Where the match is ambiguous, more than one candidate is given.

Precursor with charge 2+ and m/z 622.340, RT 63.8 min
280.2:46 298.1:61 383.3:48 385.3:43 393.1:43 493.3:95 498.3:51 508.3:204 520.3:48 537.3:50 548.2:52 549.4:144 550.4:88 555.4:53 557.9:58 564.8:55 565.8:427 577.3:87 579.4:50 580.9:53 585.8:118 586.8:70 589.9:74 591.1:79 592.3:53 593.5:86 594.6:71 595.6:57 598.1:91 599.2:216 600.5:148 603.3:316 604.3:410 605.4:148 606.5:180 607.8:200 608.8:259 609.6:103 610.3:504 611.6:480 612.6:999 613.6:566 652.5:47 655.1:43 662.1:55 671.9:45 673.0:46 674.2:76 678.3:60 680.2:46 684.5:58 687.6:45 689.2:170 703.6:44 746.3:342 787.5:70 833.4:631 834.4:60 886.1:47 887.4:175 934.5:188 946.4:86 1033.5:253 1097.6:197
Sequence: LPSISGPVSC(cam)VK (99%)
Modified residues: carbamidomethylation on C10
Elemental formula: C54H94N14O17S
Calculated monoisotopic mass: 1242.6642 Da
Intensity explained: 29%
Cleavages seen: 9 of 11
From protein: SAGA complex subunit SPT8 (SPT8, P38915)
Organism: Saccharomyces cerevisiae
Precursor neutral mass: 1242.665 Da
Order not fixed by the main ion series: S9-V11
Matched peaks:
280.2 46 b3-H2O
298.1 61 b3
383.3 48 a4
385.3 43 ?
393.1 43 ?
493.3 95 y4
498.3 51 b5
508.3 204 y10-H2O++
520.3 48 ?
537.3 50 b6-H2O
548.2 52 ?
549.4 144 ?
550.4 88 ?
555.4 53 b6
557.9 58 ?
564.8 55 ?
565.8 427 y11++
577.3 87 ?
579.4 50 ?
580.9 53 ?
585.8 118 ?
586.8 70 ?
589.9 74 ?
591.1 79 ?
592.3 53 y5
593.5 86 ?
594.6 71 ?
595.6 57 ?
598.1 91 ?
599.2 216 ?
600.5 148 ?
603.3 316 ?
604.3 410 ?
605.4 148 ?
606.5 180 ?
607.8 200 ?
608.8 259 ?
609.6 103 ?
610.3 504 ?
611.6 480 ?
612.6 999 ?
613.6 566 ?
652.5 47 b7
655.1 43 ?
662.1 55 ?
671.9 45 ?
673.0 46 ?
674.2 76 ?
678.3 60 ?
680.2 46 ?
684.5 58 ?
687.6 45 ?
689.2 170 y6
703.6 44 ?
746.3 342 y7
787.5 70 ?
833.4 631 y8
834.4 60 y8 isotope
886.1 47 ?
887.4 175 ?
934.5 188 ?
946.4 86 y9
1033.5 253 y10
1097.6 197 b11

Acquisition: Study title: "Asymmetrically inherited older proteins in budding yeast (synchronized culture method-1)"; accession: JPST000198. The sample analysed here came from Saccharomyces cerevisiae. Experimental condition: material: daughter cells; treatment: alpha-factor synchronization; time: one cell cycle after G1 release; fraction: fraction 23. The protease here was trypsin. Instrument = LTQ Orbitrap. Expect fragment mass errors of up to 0.5 m/z.